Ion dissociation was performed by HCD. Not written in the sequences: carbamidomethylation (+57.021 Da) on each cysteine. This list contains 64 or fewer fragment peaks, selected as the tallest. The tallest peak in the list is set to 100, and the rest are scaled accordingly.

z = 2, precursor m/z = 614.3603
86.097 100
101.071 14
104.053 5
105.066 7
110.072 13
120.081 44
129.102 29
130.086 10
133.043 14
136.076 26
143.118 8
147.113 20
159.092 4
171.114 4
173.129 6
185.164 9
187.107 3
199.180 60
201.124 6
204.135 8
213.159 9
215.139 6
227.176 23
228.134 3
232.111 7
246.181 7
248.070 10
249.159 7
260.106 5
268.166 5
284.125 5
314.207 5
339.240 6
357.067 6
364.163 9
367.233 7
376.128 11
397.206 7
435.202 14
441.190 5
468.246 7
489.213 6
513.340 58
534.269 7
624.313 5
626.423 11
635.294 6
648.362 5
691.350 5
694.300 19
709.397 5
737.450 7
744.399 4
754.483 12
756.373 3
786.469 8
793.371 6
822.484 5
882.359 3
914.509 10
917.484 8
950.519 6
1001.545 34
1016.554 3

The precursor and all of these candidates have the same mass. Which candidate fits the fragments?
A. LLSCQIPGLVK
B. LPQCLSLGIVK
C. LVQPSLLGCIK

The peptide is LLSCQIPGLVK (A). Match counts for b and y ions: 9 for A, 2 for B and 2 for C.

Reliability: confident
Labelled peaks: imm. L/I 86.097, a2 199.180, y5 513.340, y9 1001.545, y1-H2O 129.102, b2 227.176, y1 147.113, imm. C(cam) 133.043, imm. Q 101.071, y7 754.483, y6 626.423, internal SCQ 376.128, internal SC 248.070, y1-NH3 130.086, y8 914.509, internal LV-CO 185.164, internal LV 213.159, internal GL-CO 143.118, y2 246.181, internal PGLV 367.233, y7-NH3 737.450, internal LSCQ 489.213, internal LS 201.124, internal LS-CO 173.129, b3 314.207, internal IPG 268.166, internal GL 171.114